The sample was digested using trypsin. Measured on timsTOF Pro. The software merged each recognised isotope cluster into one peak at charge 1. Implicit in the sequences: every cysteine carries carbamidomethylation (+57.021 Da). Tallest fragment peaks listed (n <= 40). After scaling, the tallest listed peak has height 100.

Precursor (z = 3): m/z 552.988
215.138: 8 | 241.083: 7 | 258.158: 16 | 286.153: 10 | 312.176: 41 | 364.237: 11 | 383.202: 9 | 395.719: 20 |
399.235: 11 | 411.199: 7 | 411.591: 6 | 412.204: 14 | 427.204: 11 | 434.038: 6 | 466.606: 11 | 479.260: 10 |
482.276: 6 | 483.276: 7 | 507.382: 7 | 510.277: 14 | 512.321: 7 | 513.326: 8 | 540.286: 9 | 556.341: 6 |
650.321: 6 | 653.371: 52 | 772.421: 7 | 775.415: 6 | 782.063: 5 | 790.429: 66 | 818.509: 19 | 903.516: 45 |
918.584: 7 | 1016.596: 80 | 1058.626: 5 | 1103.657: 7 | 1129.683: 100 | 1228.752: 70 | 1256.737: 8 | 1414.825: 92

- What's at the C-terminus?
  R, that is, arginine.

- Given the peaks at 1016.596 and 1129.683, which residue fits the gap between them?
  A difference of 113.087 is observed; it matches leucine or isoleucine (L/I), residue mass 113.084.

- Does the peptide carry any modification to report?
  No, nothing to report.

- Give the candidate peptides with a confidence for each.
  ELWVLLIHLLDHR (confidence 0.99)

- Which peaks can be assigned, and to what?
  1129.683: y9; 1414.825: y11; 1016.596: y8; 1228.752: y10; 790.429: y6; 653.371: y5; 903.516: y7; 312.176: y2; 395.719: y6^2+; 258.158: internal WV-CO; 427.204: y3; 399.235: internal LWV; 286.153: internal WV; 479.260: internal HLLD; 540.286: y4; 215.138: a2; 411.199: b3-H2O; 772.421: y6-H2O; 512.321: internal LWVL; 556.341: y9-H2O^2+